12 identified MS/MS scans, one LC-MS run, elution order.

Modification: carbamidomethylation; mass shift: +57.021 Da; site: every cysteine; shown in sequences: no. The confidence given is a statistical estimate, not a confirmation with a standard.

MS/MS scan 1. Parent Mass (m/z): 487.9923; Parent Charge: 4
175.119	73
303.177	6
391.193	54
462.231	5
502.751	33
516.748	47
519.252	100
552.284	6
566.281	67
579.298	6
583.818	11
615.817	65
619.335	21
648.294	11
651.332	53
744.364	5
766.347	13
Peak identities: y1 (175.12), y3 (391.19), y4 (462.23), y5 (519.25), y6 (648.29), b9²⁺ (516.75), b10²⁺ (566.28), b11²⁺ (615.82), b12²⁺ (651.33), b14²⁺ (744.36)
Proposed sequence: EAGRRESM[Oxidation]VVVAEGATDR, high, 90%
Precursor neutral mass: 1947.940 Da

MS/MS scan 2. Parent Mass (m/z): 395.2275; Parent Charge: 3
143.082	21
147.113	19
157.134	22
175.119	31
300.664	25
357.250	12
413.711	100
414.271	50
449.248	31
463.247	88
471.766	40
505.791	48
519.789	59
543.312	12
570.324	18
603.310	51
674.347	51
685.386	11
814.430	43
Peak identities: y1 (147.11), y3 (357.25), y4 (414.27), y5 (543.31), y7 (685.39), y8 (814.43), y9²⁺ (471.77), b2 (143.08), b6 (570.32)
Proposed sequence: AAVKEAAEGPLK, very high, 99%
Precursor neutral mass: 1182.661 Da

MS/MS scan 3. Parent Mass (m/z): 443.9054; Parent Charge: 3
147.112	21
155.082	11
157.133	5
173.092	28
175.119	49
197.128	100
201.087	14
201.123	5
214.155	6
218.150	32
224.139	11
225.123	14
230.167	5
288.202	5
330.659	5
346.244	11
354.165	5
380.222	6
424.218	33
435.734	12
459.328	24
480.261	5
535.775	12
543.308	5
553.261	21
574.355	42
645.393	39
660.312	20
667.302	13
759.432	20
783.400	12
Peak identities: y1 (147.11), y2 (218.15), y3 (346.24), y4 (459.33), y4²⁺ (230.17), y5 (574.36), y6 (645.39), y7 (759.43), y7²⁺ (380.22), y9²⁺ (480.26), y2-NH3 (201.12), y8-H2O²⁺ (435.73), y10-H2O²⁺ (535.78), b2-H2O (224.14), b2-NH3 (225.12), b3-NH3 (354.17), b4-H2O (424.22), b5-H2O (553.26), b6-H2O (667.30), a2 (214.16), int(EA-CO) (173.09), int(EA) (201.09)
Proposed sequence: QLEAENADLKAK, very high, 99%
Precursor neutral mass: 1328.694 Da

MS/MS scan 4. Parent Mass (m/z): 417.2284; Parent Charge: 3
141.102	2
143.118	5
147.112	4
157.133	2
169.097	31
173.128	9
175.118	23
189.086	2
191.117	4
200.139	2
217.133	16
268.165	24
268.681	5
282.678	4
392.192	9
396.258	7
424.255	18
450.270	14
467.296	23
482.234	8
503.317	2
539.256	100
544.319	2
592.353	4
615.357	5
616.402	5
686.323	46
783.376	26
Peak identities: y1 (175.12), y4 (482.23), y5 (539.26), y6 (686.32), y7 (783.38), y7²⁺ (392.19), b2 (200.14), b5 (467.30), b6²⁺ (282.68), b5-NH3 (450.27), int(PA-CO) (141.10), int(PA) (169.10), int(PAV) (268.17), int(KPAV) (396.26)
Proposed sequence: AKPAVPFGGSYR, very high, 99%
Precursor neutral mass: 1248.663 Da

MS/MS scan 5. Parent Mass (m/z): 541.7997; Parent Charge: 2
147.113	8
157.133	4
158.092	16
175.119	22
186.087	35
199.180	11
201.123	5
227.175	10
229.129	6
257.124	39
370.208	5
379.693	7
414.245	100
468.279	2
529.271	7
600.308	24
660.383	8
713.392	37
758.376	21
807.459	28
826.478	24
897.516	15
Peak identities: y1 (175.12), y4 (414.25), y5 (529.27), y6 (600.31), y7 (713.39), y8 (826.48), y9 (897.52), b2 (186.09), b3 (257.12), b4 (370.21), a2 (158.09), a3 (229.13), int(LL-CO) (199.18), int(LL) (227.18)
Proposed sequence: NAALLADPAAR, very high, 99%
Precursor neutral mass: 1081.585 Da

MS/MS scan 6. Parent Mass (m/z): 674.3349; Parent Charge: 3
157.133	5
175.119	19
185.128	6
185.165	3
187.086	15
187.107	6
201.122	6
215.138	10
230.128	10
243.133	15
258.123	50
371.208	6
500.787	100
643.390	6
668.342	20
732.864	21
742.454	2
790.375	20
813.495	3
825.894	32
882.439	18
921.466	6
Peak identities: y1 (175.12), y9²⁺ (500.79), y12²⁺ (668.34), y13²⁺ (732.86), y14²⁺ (790.38), y15²⁺ (825.89), y16²⁺ (882.44), b2 (258.12), b3 (371.21), a2 (230.13), int(LA-CO) (157.13), int(LA) (185.13)
Proposed sequence: AWLADEGYDPAYGARPLR, high, 90%
Precursor neutral mass: 2019.983 Da

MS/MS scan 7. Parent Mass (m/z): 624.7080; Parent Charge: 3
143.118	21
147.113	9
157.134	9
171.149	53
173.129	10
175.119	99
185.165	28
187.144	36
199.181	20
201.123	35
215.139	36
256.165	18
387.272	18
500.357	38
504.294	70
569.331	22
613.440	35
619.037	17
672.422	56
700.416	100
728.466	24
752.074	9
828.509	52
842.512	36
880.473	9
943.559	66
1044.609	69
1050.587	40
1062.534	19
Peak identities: y1 (175.12), y3 (387.27), y4 (500.36), y5 (613.44), y6 (728.47), y7 (842.51), y8 (943.56), y9 (1044.61), b4 (504.29), b6 (700.42), b7 (828.51), a6 (672.42), parent-NH3³⁺ (619.04)
Proposed sequence: SRFLPVKTTNDLLLVR, very high, 99%
Precursor neutral mass: 1871.102 Da

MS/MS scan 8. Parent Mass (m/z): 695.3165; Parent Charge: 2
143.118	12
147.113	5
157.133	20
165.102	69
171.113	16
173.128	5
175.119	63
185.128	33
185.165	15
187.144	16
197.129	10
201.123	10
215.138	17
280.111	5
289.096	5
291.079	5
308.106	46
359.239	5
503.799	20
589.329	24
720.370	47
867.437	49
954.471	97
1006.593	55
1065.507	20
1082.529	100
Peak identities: y1 (175.12), y3 (359.24), y5 (589.33), y6 (720.37), y7 (867.44), y8 (954.47), y9 (1082.53), b2 (308.11), y9-NH3 (1065.51), a2 (280.11), int(LA-CO) (157.13), int(LA) (185.13), int(CQ) (289.10)
Proposed sequence: FCQSFMTELAR, very high, 99%
Precursor neutral mass: 1388.618 Da

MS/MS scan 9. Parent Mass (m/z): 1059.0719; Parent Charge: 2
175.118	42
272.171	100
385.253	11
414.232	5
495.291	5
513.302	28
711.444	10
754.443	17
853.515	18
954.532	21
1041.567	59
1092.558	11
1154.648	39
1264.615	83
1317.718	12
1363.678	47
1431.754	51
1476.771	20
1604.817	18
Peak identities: y1 (175.12), y9 (1092.56), y11 (1264.62), y12 (1363.68), y13 (1476.77), y14 (1604.82), b4 (414.23), b5 (513.30), b7 (754.44), b8 (853.52), b5-H2O (495.29)
Proposed sequence: LGDKVQLVGDDLFVTNVER, high, 90%
Precursor neutral mass: 2116.129 Da

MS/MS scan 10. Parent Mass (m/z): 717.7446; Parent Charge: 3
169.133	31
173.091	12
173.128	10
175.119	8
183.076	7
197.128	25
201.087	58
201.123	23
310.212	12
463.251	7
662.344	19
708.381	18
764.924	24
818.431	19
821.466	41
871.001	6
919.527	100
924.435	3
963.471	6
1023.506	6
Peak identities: y5 (463.25), y7 (662.34), y9 (818.43), y15²⁺ (708.38), y16²⁺ (764.92), y17²⁺ (821.47), y18²⁺ (871.00), y19²⁺ (919.53), b2 (201.09), b2-H2O (183.08), a2 (173.09), int(PV-CO) (169.13), int(PV) (197.13), int(IPV) (310.21)
Proposed sequence: EAIPVLLAGRDVVGVAQTGTGK, high, 90%
Precursor neutral mass: 2150.212 Da

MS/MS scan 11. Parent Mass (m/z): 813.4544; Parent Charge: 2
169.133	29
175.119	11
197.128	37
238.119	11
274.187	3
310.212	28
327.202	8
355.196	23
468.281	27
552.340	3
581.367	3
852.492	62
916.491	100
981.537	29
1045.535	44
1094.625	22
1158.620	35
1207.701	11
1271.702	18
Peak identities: y1 (175.12), y2 (274.19), y8 (916.49), y9 (1045.54), y10 (1158.62), y11 (1271.70), b4 (355.20), b5 (468.28), b6 (581.37), y8-CH4SO (852.49), y9-CH4SO (981.54), y10-CH4SO (1094.63), y11-CH4SO (1207.70), b3-H2O (238.12), a4 (327.20), int(PV-CO) (169.13), int(PV) (197.13), int(PVL) (310.21), int(PVLLE) (552.34)
Proposed sequence: ASPVLLEPVM[Oxidation]AVEVR, high, 90%
Precursor neutral mass: 1624.894 Da

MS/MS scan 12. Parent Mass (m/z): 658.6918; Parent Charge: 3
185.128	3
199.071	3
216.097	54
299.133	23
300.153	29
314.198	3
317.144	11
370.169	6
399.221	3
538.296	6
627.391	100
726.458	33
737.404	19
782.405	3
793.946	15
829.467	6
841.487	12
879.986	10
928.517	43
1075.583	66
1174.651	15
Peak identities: y6 (627.39), y6²⁺ (314.20), y7 (726.46), y8 (841.49), y9 (928.52), y10 (1075.58), y10²⁺ (538.30), y11 (1174.65), y14²⁺ (737.40), y15²⁺ (793.95), y16²⁺ (829.47), y17²⁺ (879.99), b2 (216.10), b3 (317.14), b2-NH3 (199.07), b3-H2O (299.13), b4-H2O (370.17), b8-H2O (782.41), int(AL) (185.13), int(LAD) (300.15), int(ADLV) (399.22)
Proposed sequence: TNTALADLVFSDVPGRVAK, very high, 99%
Precursor neutral mass: 1973.054 Da

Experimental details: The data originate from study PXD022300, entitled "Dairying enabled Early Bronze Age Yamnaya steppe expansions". Experimental condition: organism: Homo sapiens; material: dental calculus (ancient). The protein sample was treated with trypsin for digestion. These spectra were measured on Q Exactive HF.